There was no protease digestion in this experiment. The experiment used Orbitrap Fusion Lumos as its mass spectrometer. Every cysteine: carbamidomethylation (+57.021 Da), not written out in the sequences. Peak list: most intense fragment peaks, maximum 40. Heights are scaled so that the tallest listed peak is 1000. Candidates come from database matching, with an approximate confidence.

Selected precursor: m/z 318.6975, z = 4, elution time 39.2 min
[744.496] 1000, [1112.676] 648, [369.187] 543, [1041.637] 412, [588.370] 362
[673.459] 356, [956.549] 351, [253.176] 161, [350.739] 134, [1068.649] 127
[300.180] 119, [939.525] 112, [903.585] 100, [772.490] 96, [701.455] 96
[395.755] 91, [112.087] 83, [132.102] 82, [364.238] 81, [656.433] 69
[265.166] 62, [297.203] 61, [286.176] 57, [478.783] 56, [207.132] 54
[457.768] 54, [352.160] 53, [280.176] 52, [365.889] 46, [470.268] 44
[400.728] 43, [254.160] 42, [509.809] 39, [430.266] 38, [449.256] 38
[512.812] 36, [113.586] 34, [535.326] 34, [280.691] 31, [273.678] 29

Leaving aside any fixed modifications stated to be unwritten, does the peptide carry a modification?
None to report.

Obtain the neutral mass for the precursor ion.
Neutral mass = 4 × (m/z − 1.00728) = 1270.761 Da.

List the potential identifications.
RPDKRFRLAL (99%)

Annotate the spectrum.
132.102 y1, 903.585 y7, 509.809 y8(2+), 254.160 b2, 369.187 b3, 400.728 b6(2+), 956.549 b7, 478.783 b7(2+), 535.326 b8(2+), 352.160 b3-NH3, 939.525 b7-NH3, 470.268 b7-NH3(2+), 588.370 int(KRFR), 112.087 immonium R-NH3

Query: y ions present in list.
y1, y7 and y8.

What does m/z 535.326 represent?
m/z 535.326 is identified as b8(2+), representing the first 8 residues (RPDKRFRL), charge 2+.

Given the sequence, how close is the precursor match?
By calculation the m/z is 318.6978, which means an error of -1.0 ppm.

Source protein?
DDB1- and CUL4-associated factor 7 (DCAF7, P61962), residues 27 to 36.